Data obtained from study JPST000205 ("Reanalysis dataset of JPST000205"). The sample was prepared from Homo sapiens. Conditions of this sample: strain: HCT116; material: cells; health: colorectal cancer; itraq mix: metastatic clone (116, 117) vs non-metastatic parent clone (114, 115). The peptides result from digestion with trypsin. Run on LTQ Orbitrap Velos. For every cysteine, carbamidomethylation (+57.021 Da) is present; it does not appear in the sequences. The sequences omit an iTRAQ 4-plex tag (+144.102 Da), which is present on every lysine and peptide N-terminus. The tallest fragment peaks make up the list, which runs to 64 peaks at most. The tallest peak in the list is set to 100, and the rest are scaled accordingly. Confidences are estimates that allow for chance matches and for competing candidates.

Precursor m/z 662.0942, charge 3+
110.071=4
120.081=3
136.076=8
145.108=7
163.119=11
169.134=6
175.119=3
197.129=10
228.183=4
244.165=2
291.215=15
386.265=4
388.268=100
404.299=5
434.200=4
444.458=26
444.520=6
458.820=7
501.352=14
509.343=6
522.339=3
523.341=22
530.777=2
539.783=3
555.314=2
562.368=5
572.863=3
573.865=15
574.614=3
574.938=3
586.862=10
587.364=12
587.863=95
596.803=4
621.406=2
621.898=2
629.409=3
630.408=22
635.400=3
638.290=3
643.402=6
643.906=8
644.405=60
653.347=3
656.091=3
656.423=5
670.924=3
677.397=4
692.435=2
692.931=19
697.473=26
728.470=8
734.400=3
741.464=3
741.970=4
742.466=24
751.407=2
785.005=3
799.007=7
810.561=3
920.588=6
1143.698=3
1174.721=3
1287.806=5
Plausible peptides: {"KLNKEELPVIPK": "secure"}
Mods: only the fixed ones
Chemical formula: C81[13C]12H162N20[15N]4O22
Calculated monoisotopic mass: 1983.2580 Da
Error: +1.4 ppm
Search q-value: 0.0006
Protein match: Coiled-coil domain-containing protein 86 (CCDC86, Q9H6F5)
Protein's organism: Homo sapiens
Observed mass: 1983.261 Da
Peak identities:
- y1, 291.215
- y2, 388.268
- y3, 501.352
- y5, 697.473
- y6, 810.561
- y9++, 670.924
- b4++, 458.820
- b5++, 523.341
- b6, 1174.721
- b6++, 587.863
- b7, 1287.806
- b7++, 644.405
- b8++, 692.931
- b9++, 742.466
- b10++, 799.007
- b7-H2O++, 635.400
- prec-H2O+++, 656.091
- prec-NH3+++, 656.423
- int(PV-CO), 169.134
- int(PV), 197.129